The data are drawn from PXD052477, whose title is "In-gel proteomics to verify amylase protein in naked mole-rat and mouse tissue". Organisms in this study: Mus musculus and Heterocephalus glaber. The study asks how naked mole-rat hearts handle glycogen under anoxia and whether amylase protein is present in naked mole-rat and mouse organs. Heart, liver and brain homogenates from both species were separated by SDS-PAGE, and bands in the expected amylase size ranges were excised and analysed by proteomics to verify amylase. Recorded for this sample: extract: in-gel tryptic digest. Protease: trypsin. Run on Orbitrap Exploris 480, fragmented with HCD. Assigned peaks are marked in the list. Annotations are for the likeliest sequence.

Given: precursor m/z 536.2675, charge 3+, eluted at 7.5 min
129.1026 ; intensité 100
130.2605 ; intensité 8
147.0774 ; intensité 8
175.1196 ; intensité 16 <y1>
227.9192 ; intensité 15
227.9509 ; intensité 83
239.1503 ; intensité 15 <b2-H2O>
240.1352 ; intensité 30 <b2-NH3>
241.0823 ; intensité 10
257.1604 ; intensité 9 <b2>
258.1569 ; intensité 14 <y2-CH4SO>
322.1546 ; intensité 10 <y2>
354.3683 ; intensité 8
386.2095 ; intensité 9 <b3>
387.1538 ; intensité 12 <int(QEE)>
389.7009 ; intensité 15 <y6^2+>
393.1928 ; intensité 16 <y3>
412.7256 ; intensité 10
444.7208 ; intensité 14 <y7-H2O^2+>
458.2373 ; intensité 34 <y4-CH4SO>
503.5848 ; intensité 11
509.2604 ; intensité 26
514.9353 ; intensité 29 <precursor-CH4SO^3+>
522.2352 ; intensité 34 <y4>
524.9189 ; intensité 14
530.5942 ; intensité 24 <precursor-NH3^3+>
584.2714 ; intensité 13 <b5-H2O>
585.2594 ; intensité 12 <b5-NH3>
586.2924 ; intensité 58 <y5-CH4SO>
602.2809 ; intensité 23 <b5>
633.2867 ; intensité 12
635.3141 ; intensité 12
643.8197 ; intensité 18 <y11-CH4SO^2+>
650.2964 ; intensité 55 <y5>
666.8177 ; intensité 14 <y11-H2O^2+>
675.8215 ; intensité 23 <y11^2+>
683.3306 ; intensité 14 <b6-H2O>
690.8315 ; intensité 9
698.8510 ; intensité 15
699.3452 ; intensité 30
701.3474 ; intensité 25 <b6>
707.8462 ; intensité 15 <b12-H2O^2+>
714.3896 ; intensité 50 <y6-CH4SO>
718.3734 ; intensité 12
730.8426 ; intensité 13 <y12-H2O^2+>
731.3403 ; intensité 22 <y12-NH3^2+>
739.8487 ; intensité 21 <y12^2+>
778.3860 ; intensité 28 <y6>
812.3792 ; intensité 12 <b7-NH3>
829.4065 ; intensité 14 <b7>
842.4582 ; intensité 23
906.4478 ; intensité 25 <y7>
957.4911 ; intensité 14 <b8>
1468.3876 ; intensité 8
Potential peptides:
- KQEESVQKQEAM(ox)R 99%
Chemical formula: C64H111N21O25S
Theoretical neutral mass: 1605.7781 Da
Error: +1.6 ppm
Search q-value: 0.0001
Precursor neutral mass: 1605.781 Da